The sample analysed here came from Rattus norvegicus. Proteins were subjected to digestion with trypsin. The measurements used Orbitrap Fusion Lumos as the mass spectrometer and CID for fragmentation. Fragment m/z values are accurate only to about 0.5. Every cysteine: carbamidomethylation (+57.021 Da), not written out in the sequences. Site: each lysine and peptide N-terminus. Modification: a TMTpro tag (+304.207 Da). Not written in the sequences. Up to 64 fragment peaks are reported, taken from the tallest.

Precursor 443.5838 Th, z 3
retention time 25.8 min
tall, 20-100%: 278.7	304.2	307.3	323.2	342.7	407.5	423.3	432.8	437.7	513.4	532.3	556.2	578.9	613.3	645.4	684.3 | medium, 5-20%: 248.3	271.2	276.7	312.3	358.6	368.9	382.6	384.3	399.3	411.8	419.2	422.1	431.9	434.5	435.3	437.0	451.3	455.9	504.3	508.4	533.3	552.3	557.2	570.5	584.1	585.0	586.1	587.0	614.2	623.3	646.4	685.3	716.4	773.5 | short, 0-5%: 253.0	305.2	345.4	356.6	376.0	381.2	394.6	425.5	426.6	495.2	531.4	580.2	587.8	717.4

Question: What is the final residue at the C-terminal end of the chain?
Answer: Arginine (R).

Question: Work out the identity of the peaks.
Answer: 278.7 [y4²⁺], 307.3 [y5²⁺], 323.2 [b3²⁺], 342.7 [y6²⁺], 358.6 [b4²⁺], 399.3 [y7²⁺], 437.7 [precursor-H2O³⁺], 504.3 [a2], 532.3 [b2], 533.3 [b2 13C], 556.2 [y4], 557.2 [y4 13C], 613.3 [y5], 614.2 [y5 13C], 645.4 [b3], 646.4 [b3 13C], 684.3 [y6], 685.3 [y6 13C], 716.4 [b4], 717.4 [b4 13C], 773.5 [b5]

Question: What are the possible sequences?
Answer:
#1 RAIAGDEHR (good, 90%)

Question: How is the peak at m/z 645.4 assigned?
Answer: mz=645.4; ion=b3; description=the first 3 residues (RAI), charge 1+

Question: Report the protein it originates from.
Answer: Serine/threonine-protein phosphatase 5 (Ppp5c, P53042), residues 150 to 158; the same sequence is also encoded elsewhere (other genes: 1).

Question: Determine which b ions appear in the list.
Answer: b2, b3, b4 and b5.